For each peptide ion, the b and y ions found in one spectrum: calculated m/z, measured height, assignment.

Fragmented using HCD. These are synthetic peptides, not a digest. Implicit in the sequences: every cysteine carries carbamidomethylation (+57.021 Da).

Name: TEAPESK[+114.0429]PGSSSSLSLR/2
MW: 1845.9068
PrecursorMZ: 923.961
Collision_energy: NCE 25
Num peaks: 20
175.119 2 y1
288.203 1 y2
302.135 5 b3
375.235 2 y3
528.230 3 b5
575.351 1 y5
615.262 2 b6
616.833 2 y11++
660.349 2 y12++
662.383 1 y6
749.415 4 y7
773.397 83 y14++
808.916 37 y15++
857.400 28 b7
893.469 3 y9
990.521 100 y10
1232.659 8 y11
1319.691 7 y12
1448.734 2 y13
1545.787 5 y14

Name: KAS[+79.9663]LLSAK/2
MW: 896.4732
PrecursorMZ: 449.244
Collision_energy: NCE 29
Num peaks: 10
147.113 100 y1
200.139 54 b2
218.150 33 y2
305.182 52 y3
418.266 19 y4
531.350 21 y5
680.338 8 b6
698.348 16 y6
751.375 8 b7
769.386 11 y7

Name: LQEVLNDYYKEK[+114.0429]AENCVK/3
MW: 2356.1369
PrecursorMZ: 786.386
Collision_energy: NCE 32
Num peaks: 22
136.075 45 Y immonium
147.113 30 y1
242.150 100 b2
246.181 13 y2
371.193 51 b3
406.212 20 y3
520.255 23 y4
610.309 17 y9++
691.840 14 y10++
720.334 44 y6
773.372 33 y11++
830.885 23 y12++
887.907 61 y13++
944.449 82 y14++
962.472 27 y7
993.983 43 y15++
1058.504 72 y16++
1091.515 40 y8
1122.534 18 y17++
1219.610 35 y9
1382.673 27 y10
1545.737 15 y11

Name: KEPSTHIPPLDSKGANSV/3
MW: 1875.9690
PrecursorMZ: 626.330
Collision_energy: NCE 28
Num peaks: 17
258.145 1 b2
340.672 11 b6++
397.214 8 b7++
445.740 3 b8++
494.267 5 b9++
542.785 100 y11++
543.277 44 b5
662.347 3 y7
680.336 11 b6
777.374 3 y8
793.420 29 b7
810.423 11 y16++
874.944 2 y17++
880.452 1 b17++
890.473 1 b8
987.526 6 b9
1084.563 16 y11

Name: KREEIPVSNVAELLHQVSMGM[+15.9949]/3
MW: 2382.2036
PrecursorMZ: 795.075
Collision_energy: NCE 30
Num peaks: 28
166.053 66 y1
223.075 100 y2
354.115 22 y3
377.216 4 b6++
426.751 8 b7++
441.147 16 y4
527.288 18 b9++
543.289 4 b4
576.822 19 b10++
612.341 6 b11++
656.373 19 b5
676.862 17 b12++
733.404 7 b13++
789.946 5 b14++
805.333 7 y7
852.494 7 b7
858.476 15 b15++
918.417 7 y8
922.505 36 b16++
972.039 43 b17++
1015.555 27 b18++
1031.501 6 y9
1053.569 6 b9
1081.075 20 b19++
1109.586 18 b20++
1152.637 5 b10
1160.544 6 y10
1231.581 14 y11

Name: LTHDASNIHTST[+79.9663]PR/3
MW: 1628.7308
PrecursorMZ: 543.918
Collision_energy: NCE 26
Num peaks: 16
175.119 10 y1
215.139 30 b2
272.172 50 y2
352.198 25 b3
389.666 50 y6++
446.208 20 y7++
495.244 35 b9++
546.745 10 y9++
582.264 35 y10++
639.777 95 y11++
641.265 15 y5
708.307 100 y12++
739.337 30 b7
758.831 20 y13++
778.324 25 y6
852.421 40 b8

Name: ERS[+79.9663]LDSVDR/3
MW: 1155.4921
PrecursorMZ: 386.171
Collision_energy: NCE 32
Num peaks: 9
175.119 69 y1
195.111 3 y3++
238.627 2 y4++
286.151 8 b2
290.146 100 y2
389.214 45 y3
453.149 5 b3
476.246 64 y4
591.273 9 y5